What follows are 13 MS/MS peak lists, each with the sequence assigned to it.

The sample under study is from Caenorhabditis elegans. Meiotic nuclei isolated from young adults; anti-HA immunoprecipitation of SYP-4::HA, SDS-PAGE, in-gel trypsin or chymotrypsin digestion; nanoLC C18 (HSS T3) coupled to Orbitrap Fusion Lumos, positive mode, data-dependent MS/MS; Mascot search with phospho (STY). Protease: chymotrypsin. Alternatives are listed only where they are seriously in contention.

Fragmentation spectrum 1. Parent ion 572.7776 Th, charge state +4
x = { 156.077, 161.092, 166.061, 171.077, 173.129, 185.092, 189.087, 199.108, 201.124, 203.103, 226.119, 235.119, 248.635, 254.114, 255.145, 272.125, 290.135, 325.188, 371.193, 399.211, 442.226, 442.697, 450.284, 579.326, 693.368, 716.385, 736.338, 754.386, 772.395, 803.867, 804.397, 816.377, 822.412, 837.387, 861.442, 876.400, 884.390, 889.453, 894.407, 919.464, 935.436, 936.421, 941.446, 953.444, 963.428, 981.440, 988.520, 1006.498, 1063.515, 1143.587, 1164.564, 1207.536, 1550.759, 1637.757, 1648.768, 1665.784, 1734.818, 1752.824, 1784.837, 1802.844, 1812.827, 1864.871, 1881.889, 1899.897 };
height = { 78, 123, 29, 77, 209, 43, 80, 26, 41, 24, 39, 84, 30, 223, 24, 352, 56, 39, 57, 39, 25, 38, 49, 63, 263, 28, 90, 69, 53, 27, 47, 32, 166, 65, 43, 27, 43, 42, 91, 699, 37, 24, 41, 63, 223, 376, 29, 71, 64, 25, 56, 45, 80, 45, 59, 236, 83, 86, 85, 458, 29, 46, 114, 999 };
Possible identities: {"STTVPHDRTETGSPENERKF": "99%"}
Protein: NadR/Ttd14 AAA domain-containing protein (unc-132, Q95ZK4)
Residues: 27-46
Precursor neutral mass: 2287.081 Da
Marked peaks: 450.284 (y3 +RKF), 579.326 (y4 +E), 693.368 (y5 +N), 822.412 (y6 +E), 919.464 (y7 +P), 1006.498 (y8 +S), 1063.515 (y9 +G), 1164.564 (y10 +T), 1550.759 (y13 +RTE), 1665.784 (y14 +D), 1802.844 (y15 +H), 1899.897 (y16 +P), 189.087 (b2 +ST), 290.135 (b3 +T), 804.397 (y6-H2O), 1648.768 (y14-NH3), 1784.837 (y15-H2O), 1881.889 (y16-H2O), 941.446 (y16-H2O(2+)), 171.077 (b2-H2O), 272.125 (b3-H2O), 371.193 (b4-H2O), 161.092 (a2), 173.129 (int. TV-CO), 185.092 (int. SP), 201.124 (int. TV), 203.103 (int. TT), 235.119 (int. PH), 736.338 (int. PHDRTE), 754.386 (int. PENERK)

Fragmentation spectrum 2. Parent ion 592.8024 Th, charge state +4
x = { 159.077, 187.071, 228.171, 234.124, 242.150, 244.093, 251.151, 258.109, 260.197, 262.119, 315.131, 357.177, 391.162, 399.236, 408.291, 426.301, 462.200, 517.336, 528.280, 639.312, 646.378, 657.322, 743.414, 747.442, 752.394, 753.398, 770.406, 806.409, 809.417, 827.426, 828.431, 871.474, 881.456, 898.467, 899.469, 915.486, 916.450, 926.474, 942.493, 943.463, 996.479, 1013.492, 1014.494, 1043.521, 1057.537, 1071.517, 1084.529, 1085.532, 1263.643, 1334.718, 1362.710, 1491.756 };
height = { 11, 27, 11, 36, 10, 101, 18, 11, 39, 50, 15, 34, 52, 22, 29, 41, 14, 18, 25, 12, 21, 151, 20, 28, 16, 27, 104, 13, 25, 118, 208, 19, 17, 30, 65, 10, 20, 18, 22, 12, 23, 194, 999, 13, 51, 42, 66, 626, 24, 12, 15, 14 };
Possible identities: {"KYDKVLPM(+15.99)NTGVEAC(+57.02)ESAVKL": "90%"}
Protein: Probable ornithine aminotransferase, mitochondrial (oatr-1, Q18040)
Residues: 113-133
Precursor neutral mass: 2367.180 Da
Marked peaks: 260.197 (y2 +KL), 517.336 (y5 +SAV), 646.378 (y6 +E), 806.409 (y7 +C(+57.02)), 747.442 (b6), 1263.643 (b11), 1362.710 (b12 +V), 1491.756 (b13 +E), 1334.718 (a12)

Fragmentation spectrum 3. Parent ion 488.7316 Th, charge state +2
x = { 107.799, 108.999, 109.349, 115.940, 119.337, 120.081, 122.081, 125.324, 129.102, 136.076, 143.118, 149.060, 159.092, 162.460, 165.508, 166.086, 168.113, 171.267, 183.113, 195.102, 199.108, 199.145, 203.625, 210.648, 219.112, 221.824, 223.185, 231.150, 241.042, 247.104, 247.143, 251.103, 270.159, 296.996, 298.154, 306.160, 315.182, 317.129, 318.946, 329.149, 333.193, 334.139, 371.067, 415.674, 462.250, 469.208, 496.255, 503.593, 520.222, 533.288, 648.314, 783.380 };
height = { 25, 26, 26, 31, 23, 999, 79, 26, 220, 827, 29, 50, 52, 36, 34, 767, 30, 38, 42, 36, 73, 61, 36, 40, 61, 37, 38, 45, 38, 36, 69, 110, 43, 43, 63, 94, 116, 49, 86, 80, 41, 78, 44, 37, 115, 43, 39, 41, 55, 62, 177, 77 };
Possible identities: {"KWFADYF": "99%"}
Protein: Small ribosomal subunit protein mS31 (mrps-31, Q09261)
Residues: 354-360
Precursor neutral mass: 975.449 Da
Marked peaks: 166.086 (y1 +F), 329.149 (y2 +Y), 315.182 (b2 +KW), 462.250 (b3 +F), 533.288 (b4 +A), 648.314 (b5 +D), 298.154 (b2-NH3), 219.112 (int. FA), 334.139 (int. FAD), 520.222 (int. WFAD), 120.081 (imm(F)), 136.076 (imm(Y)), 159.092 (imm(W))

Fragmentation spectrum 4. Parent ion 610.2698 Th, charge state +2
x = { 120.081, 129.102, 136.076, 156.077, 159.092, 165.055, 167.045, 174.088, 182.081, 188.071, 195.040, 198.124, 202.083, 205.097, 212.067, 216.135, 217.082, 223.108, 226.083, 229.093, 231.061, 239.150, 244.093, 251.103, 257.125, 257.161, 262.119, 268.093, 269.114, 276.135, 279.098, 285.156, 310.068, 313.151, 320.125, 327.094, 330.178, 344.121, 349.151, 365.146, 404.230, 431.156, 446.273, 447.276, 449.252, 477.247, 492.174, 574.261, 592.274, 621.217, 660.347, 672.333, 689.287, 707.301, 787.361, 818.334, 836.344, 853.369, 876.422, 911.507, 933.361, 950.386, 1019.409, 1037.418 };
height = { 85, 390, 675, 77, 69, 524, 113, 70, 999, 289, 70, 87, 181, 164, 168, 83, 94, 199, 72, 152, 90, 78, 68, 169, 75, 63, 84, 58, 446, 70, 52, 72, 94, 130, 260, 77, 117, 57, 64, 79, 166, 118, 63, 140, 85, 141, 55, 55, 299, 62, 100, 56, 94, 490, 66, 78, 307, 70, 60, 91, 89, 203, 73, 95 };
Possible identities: {"NNDSEGAQKAW": "90%"}
Protein: Lupus La protein (ssb-1, O01806)
Residues: 274-284
Precursor neutral mass: 1218.525 Da
Marked peaks: 205.097 (y1 +W), 276.135 (y2 +A), 404.230 (y3 +K), 660.347 (y6 +GAQ), 876.422 (y8 +SE), 229.093 (b2 +NN), 344.121 (b3 +D), 431.156 (b4 +S), 212.067 (b2-NH3), 327.094 (b3-NH3), 159.092 (imm(W))

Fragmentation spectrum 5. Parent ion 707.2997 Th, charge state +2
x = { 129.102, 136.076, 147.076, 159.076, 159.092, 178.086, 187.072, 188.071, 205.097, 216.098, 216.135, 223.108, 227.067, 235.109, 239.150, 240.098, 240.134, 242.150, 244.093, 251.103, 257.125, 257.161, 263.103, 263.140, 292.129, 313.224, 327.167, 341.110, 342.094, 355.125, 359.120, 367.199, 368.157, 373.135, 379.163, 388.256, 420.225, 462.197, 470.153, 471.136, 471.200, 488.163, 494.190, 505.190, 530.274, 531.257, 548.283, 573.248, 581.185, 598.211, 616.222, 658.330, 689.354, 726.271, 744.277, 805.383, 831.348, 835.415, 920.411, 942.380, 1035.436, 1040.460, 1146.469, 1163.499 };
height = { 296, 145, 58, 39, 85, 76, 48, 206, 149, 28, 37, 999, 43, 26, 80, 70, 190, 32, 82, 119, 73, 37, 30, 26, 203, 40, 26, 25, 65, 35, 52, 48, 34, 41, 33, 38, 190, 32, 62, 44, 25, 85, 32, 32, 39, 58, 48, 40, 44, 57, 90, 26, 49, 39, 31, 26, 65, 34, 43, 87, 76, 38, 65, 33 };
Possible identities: {"SYQDDEQQKSW": "99%"}
Protein: Laminin-like protein epi-1 (epi-1, Q21313)
Residues: 77-87
Precursor neutral mass: 1412.585 Da
Marked peaks: 205.097 (y1 +W), 292.129 (y2 +S), 420.225 (y3 +K), 548.283 (y4 +Q), 805.383 (y6 +EQ), 920.411 (y7 +D), 1035.436 (y8 +D), 1163.499 (y9 +Q), 251.103 (b2 +SY), 379.163 (b3 +Q), 494.190 (b4 +D), 530.274 (y4-H2O), 531.257 (y4-NH3), 658.330 (y5-H2O), 1146.469 (y9-NH3), 573.248 (y9-H2O(2+)), 223.108 (a2), 216.098 (int. QD-CO), 216.135 (int. KS), 244.093 (int. QD), 257.125 (int. QQ), 257.161 (int. QK), 355.125 (int. DEQ-H2O), 359.120 (int. QDD), 373.135 (int. DEQ), 488.163 (int. QDDE), 136.076 (imm(Y)), 159.092 (imm(W))

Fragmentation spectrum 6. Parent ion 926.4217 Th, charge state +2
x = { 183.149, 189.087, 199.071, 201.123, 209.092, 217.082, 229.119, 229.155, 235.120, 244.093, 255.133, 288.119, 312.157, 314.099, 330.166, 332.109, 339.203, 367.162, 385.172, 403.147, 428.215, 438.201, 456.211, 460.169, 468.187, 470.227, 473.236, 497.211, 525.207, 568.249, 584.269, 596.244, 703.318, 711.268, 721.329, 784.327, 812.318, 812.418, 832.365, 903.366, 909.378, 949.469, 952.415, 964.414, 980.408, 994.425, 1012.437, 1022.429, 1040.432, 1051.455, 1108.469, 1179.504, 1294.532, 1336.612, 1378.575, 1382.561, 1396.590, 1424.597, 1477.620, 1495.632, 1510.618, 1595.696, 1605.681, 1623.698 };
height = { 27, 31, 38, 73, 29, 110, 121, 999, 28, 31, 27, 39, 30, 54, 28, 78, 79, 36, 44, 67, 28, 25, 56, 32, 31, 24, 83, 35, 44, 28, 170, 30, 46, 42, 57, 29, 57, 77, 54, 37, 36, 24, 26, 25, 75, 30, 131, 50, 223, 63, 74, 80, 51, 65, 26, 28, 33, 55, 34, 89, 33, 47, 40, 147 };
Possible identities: {"IDTDAGSDQHPGTEAQPL": "90%"}
Protein: Asparagine--tRNA ligase, cytoplasmic (nars-1, Q19722)
Residues: 6-23
Precursor neutral mass: 1850.829 Da
Marked peaks: 229.155 (y2 +PL), 812.418 (y8), 949.469 (y9 +H), 1336.612 (y13), 229.119 (b2 +ID), 330.166 (b3 +T), 903.366 (b9), 1040.432 (b10 +H), 1424.597 (b14), 1495.632 (b15 +A), 1623.698 (b16 +Q), 339.203 (y3-H2O), 312.157 (b3-H2O), 1022.429 (b10-H2O), 1477.620 (b15-H2O), 1605.681 (b16-H2O), 201.123 (a2), 1012.437 (a10), 1396.590 (a14), 1595.696 (a16), 189.087 (int. DT-CO), 199.071 (int. DT-H2O), 217.082 (int. DT), 235.120 (int. HP), 244.093 (int. DQ), 288.119 (int. TDA), 314.099 (int. DTD-H2O), 332.109 (int. DTD), 385.172 (int. PGTE), 403.147 (int. DTDA), 456.211 (int. PGTEA), 468.187 (int. SDQH), 584.269 (int. PGTEAQ)

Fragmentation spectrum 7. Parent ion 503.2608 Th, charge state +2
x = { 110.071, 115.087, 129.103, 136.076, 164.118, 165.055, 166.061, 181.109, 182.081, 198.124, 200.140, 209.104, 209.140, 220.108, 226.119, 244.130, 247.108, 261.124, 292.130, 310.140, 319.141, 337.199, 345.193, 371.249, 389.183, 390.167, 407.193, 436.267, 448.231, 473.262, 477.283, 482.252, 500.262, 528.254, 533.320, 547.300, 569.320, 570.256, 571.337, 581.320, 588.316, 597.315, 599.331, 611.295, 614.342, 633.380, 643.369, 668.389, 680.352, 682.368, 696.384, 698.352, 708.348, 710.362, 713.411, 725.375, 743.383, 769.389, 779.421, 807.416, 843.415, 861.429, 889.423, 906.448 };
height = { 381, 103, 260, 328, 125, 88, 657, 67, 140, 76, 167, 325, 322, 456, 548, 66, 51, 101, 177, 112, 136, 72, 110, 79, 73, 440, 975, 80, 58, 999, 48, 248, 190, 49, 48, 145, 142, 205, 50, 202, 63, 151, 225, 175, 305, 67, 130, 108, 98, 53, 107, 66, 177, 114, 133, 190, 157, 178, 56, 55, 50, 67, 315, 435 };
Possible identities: {"VHAKYPQY": "99%"}
Protein: Adenosylhomocysteinase (ahcy-1, P27604)
Residues: 141-148
Precursor neutral mass: 1004.507 Da
Marked peaks: 182.081 (y1 +Y), 310.140 (y2 +Q), 407.193 (y3 +P), 570.256 (y4 +Y), 698.352 (y5 +K), 769.389 (y6 +A), 906.448 (y7 +H), 436.267 (b4), 599.331 (b5 +Y), 696.384 (b6 +P), 292.130 (y2-H2O), 389.183 (y3-H2O), 390.167 (y3-NH3), 889.423 (y7-NH3), 581.320 (b5-H2O), 807.416 (b7-NH3), 209.140 (a2), 571.337 (a5), 668.389 (a6), 337.199 (int. HAK), 500.262 (int. HAKY), 110.071 (imm(H)), 136.076 (imm(Y))

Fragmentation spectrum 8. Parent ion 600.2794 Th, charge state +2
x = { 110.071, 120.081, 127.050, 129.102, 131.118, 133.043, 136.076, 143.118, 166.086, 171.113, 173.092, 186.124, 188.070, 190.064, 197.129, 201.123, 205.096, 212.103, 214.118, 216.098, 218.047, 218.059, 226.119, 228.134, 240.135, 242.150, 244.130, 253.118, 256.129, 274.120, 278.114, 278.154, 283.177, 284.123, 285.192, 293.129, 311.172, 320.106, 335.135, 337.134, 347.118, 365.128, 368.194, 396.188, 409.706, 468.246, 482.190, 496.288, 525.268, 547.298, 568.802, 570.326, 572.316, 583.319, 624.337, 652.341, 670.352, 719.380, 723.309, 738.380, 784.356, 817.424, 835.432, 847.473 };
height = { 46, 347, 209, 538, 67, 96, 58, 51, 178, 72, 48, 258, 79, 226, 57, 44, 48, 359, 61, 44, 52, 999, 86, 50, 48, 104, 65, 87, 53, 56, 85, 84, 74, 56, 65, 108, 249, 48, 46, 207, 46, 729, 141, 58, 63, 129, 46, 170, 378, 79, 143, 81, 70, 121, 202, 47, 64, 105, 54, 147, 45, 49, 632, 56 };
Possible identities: {"C(+57.02)GFPNVGKSSF": "99%"}
Protein: Nucleolar GTP-binding protein 1 (nog-1, O44411)
Residues: 175-185
Precursor neutral mass: 1198.544 Da
Marked peaks: 166.086 (y1 +F), 253.118 (y2 +S), 468.246 (y4 +KS), 525.268 (y5 +G), 624.337 (y6 +V), 738.380 (y7 +N), 835.432 (y8 +P), 218.059 (b2 +C(+57.02)G), 365.128 (b3 +F), 817.424 (y8-H2O), 409.706 (y8-NH3(2+)), 347.118 (b3-H2O), 133.043 (a1), 190.064 (a2), 337.134 (a3), 186.124 (int. GK), 205.096 (int. GF), 212.103 (int. PN), 214.118 (int. NV), 285.192 (int. VGK), 311.172 (int. PNV), 368.194 (int. PNVG), 496.288 (int. PNVGK), 583.319 (int. PNVGKS), 120.081 (imm(F))

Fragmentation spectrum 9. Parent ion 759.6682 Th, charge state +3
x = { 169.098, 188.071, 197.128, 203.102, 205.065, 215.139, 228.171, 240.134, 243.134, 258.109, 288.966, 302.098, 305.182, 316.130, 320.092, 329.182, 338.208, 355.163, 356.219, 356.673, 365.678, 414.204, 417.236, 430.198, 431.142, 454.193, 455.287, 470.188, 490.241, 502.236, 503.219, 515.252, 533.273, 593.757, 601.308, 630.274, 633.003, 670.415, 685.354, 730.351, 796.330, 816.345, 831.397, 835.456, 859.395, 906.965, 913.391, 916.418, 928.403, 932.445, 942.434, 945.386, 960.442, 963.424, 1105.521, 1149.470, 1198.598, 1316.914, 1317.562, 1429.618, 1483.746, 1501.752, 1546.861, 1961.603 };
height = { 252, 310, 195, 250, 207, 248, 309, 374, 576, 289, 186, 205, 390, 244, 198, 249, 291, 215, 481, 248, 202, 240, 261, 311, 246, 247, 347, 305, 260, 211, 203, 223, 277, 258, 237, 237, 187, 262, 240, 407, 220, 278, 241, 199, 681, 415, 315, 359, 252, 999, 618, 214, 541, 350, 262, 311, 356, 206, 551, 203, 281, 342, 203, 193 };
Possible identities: {"DRSNKEETPAGEDGEEKAEW": "90%"}
Protein: Protein let-418 (let-418, G5EBZ4)
Residues: 1138-1157
Precursor neutral mass: 2275.983 Da
Marked peaks: 533.273 (y4), 1149.470 (y10), 1317.562 (y12 +PA), 601.308 (b5), 730.351 (b6 +E), 365.678 (b6(2+)), 859.395 (b7 +E), 430.198 (b7(2+)), 960.442 (b8 +T), 1429.618 (b13), 316.130 (y2-H2O), 356.673 (b6-H2O(2+)), 942.434 (b8-H2O), 928.403 (b17-NH3(2+)), 831.397 (a7), 932.445 (a8), 258.109 (int. AGE), 302.098 (int. GED), 329.182 (int. EKA), 355.163 (int. PAGE), 431.142 (int. EDGE), 470.188 (int. PAGED)

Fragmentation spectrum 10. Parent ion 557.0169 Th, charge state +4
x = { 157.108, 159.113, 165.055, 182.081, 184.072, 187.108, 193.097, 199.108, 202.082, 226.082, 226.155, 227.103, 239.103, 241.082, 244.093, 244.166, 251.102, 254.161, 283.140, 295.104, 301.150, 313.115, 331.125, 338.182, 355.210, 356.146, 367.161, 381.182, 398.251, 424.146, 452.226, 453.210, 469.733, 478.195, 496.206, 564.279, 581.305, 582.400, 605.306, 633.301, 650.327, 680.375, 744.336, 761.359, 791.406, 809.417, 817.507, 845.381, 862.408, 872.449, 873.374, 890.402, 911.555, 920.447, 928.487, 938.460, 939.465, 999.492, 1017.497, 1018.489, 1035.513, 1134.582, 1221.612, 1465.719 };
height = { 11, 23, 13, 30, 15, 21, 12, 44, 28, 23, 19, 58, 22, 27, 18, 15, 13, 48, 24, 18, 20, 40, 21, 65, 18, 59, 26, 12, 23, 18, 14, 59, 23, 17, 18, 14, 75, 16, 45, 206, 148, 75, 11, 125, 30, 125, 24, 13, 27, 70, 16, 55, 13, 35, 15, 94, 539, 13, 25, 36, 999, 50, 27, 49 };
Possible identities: {"RPTDYQENSVPEEVKDRY": "99%"}
Protein: Sodium/potassium-transporting ATPase subunit beta-1 (nkb-1, Q93235)
Residues: 202-219
Precursor neutral mass: 2224.038 Da
Marked peaks: 182.081 (y1 +Y), 338.182 (y2 +R), 453.210 (y3 +D), 581.305 (y4 +K), 680.375 (y5 +V), 809.417 (y6 +E), 938.460 (y7 +E), 469.733 (y7(2+)), 1035.513 (y8 +P), 1134.582 (y9 +V), 1221.612 (y10 +S), 254.161 (b2 +RP), 355.210 (b3 +T), 633.301 (b5 +DY), 761.359 (b6 +Q), 381.182 (b6(2+)), 890.402 (b7 +E), 564.279 (y4-NH3), 791.406 (y6-H2O), 920.447 (y7-H2O), 1017.497 (y8-H2O), 1018.489 (y8-NH3), 452.226 (b4-H2O), 744.336 (b6-NH3), 873.374 (b7-NH3), 605.306 (a5), 862.408 (a7), 159.113 (int. SV-CO), 184.072 (int. NS-H2O), 187.108 (int. SV), 199.108 (int. PT), 202.082 (int. NS), 226.082 (int. EN-H2O), 227.103 (int. PE), 244.093 (int. EN), 283.140 (int. NSV-H2O), 301.150 (int. NSV), 313.115 (int. ENS-H2O), 331.125 (int. ENS), 356.146 (int. PEE)

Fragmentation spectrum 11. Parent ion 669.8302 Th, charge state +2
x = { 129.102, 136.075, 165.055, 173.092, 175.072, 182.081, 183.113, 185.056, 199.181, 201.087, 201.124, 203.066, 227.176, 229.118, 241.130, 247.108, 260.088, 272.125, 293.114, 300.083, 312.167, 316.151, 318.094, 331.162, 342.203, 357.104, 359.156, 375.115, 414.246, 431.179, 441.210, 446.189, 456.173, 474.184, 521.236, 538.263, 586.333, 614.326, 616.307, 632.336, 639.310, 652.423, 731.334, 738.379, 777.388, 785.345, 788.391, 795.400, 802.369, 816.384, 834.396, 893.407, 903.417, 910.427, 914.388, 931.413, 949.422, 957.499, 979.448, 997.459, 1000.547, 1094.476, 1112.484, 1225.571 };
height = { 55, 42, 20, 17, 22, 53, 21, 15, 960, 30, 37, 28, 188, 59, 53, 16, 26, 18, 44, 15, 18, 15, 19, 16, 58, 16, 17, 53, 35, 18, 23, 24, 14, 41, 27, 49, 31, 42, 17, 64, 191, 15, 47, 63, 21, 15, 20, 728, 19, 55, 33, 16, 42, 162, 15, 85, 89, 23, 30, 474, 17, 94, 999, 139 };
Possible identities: {"IIDSDGVTRAEY": "99%"}
Protein: Nitrilase and fragile histidine triad fusion protein NitFhit (nft-1, O76463)
Residues: 114-125
Precursor neutral mass: 1337.646 Da
Marked peaks: 182.081 (y1 +Y), 538.263 (y4 +RAE), 639.310 (y5 +T), 738.379 (y6 +V), 795.400 (y7 +G), 910.427 (y8 +D), 997.459 (y9 +S), 1112.484 (y10 +D), 1225.571 (y11 +I), 227.176 (b2 +II), 342.203 (b3 +D), 957.499 (b9), 293.114 (y2-H2O), 521.236 (y4-NH3), 777.388 (y7-H2O), 893.407 (y8-NH3), 979.448 (y9-H2O), 1094.476 (y10-H2O), 199.181 (a2), 173.092 (int. AE-CO), 175.072 (int. DS-CO), 183.113 (int. VT-H2O), 185.056 (int. DS-H2O), 201.087 (int. AE), 201.124 (int. VT), 203.066 (int. DS), 229.118 (int. ID), 260.088 (int. SDG), 272.125 (int. DGV), 300.083 (int. DSD-H2O), 316.151 (int. IDS), 318.094 (int. DSD), 359.156 (int. SDGV), 375.115 (int. DSDG), 414.246 (int. GVTR), 431.179 (int. IDSD), 136.075 (imm(Y))

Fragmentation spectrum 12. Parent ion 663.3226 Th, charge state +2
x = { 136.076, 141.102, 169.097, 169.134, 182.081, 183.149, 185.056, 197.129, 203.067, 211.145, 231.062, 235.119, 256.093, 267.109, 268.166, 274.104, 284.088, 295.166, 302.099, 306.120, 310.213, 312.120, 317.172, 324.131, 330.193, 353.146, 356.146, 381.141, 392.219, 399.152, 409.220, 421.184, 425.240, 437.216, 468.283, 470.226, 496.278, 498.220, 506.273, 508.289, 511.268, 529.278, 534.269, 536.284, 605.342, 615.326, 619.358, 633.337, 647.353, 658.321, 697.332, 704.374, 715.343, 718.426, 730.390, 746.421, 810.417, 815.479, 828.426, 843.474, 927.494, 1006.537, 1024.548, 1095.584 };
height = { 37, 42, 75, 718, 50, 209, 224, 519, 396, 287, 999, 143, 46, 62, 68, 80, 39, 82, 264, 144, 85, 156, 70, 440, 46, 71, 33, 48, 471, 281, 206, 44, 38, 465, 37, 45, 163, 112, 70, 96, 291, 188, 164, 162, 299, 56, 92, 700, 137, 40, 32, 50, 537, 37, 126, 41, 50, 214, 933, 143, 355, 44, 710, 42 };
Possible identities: {"DDAPVIGEHPLY": "99%"}
Protein: FAD-dependent oxidoreductase domain-containing protein 1 (CELE_M04B2.4, Q21504)
Residues: 458-469
Precursor neutral mass: 1324.631 Da
Marked peaks: 182.081 (y1 +Y), 295.166 (y2 +L), 392.219 (y3 +P), 529.278 (y4 +H), 658.321 (y5 +E), 715.343 (y6 +G), 828.426 (y7 +I), 927.494 (y8 +V), 1024.548 (y9 +P), 1095.584 (y10 +A), 231.062 (b2 +DD), 302.099 (b3 +A), 399.152 (b4 +P), 498.220 (b5 +V), 511.268 (y4-H2O), 697.332 (y6-H2O), 810.417 (y7-H2O), 1006.537 (y9-H2O), 284.088 (b3-H2O), 381.141 (b4-H2O), 203.067 (a2), 274.104 (a3), 470.226 (a5), 141.102 (int. AP-CO), 169.097 (int. AP), 169.134 (int. PV-CO), 183.149 (int. PL-CO), 197.129 (int. PV), 211.145 (int. PL), 235.119 (int. HP), 267.109 (int. EH), 268.166 (int. APV), 306.120 (int. GEH-H2O), 310.213 (int. PVI), 324.131 (int. GEH), 421.184 (int. GEHP), 437.216 (int. IGEH), 496.278 (int. PVIGE), 633.337 (int. PVIGEH), 136.076 (imm(Y))

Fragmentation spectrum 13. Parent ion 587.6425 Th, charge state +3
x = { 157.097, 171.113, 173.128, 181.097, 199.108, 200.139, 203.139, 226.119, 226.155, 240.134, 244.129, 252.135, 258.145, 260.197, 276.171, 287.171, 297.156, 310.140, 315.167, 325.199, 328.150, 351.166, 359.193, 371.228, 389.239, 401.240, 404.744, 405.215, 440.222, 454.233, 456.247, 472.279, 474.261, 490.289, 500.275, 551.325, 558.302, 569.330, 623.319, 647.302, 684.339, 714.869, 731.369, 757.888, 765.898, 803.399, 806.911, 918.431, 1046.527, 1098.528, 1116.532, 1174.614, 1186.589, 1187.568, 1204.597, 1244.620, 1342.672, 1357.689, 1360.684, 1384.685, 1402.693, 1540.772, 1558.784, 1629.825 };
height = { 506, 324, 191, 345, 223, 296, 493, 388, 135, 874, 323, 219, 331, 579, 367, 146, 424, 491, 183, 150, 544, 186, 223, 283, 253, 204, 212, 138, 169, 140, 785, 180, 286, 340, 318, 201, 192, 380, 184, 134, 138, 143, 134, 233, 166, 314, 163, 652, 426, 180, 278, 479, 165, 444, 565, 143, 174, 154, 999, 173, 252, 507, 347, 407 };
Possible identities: {"GVSAKGTSDSKRADPTAL": "99%"}
Protein: 60S ribosome subunit biogenesis protein NIP7 homolog (C43E11.9, P91154)
Residues: 144-161
Precursor neutral mass: 1759.906 Da
Marked peaks: 203.139 (y2 +AL), 401.240 (y4 +PT), 157.097 (b2 +GV), 244.129 (b3 +S), 315.167 (b4 +A), 1174.614 (b12), 1360.684 (b14 +AD), 1558.784 (b16 +PT), 1629.825 (b17 +A), 1244.620 (y12-NH3), 226.119 (b3-H2O), 297.156 (b4-H2O), 1342.672 (b14-H2O), 1540.772 (b16-H2O), 287.171 (a4), 240.134 (int. VSA-H2O), 258.145 (int. VSA), 440.222 (int. RADP)